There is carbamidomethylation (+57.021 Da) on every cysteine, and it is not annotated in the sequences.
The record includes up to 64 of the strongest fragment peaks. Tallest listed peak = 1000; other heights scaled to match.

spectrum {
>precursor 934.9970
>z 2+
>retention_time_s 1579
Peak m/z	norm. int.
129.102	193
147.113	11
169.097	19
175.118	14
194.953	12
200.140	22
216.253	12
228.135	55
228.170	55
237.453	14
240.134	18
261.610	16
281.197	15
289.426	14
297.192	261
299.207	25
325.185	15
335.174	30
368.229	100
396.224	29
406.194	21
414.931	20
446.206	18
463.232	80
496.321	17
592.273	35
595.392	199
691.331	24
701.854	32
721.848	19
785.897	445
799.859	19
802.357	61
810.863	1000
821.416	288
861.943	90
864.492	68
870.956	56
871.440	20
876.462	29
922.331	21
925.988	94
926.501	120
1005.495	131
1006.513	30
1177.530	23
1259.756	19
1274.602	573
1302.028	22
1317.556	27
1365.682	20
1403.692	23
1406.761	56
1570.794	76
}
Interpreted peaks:
mz,ion
147.11,y1 +K
335.17,y3 +GM
463.23,y4 +Q
592.27,y5 +E
876.46,y8 +GKV
1005.50,y9 +E
1274.60,y12 +PGD
701.85,y13^2 +K
1570.79,y15 +PA
785.90,y15^2
821.42,y16^2 +A
228.17,b2 +VK
299.21,b3 +A
595.39,b6 +PAK
864.49,b9 +PGD
1406.76,b14
861.94,b17^2 +QGM
129.10,y1-H2O
446.21,y4-NH3
281.20,b3-H2O
925.99,p-H2O^2
169.10,AP internal
200.14,KA internal
240.13,APA internal
297.19,KAP internal
368.23,KAPA internal
First choice: VKAPAKPGDEGKVEQGMK
ID confidence: secure, 99%
Mods: none; Chemical formula: C80H137N23O26S; Calculated mass: 1867.9826 Da; Precursor error: -1.7 ppm; Intensity explained: 63%; Bond coverage: 10 of 17; Taxon: Homo sapiens; Observed mass: 1867.979 Da; Order not fixed by the main ion series: V1-K2, P4-A5, P7-D9, G11-V13, G16-M17

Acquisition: Sampled organism(s): Homo sapiens. Peptides were generated by digestion with trypsin. Method used for fragmentation: HCD.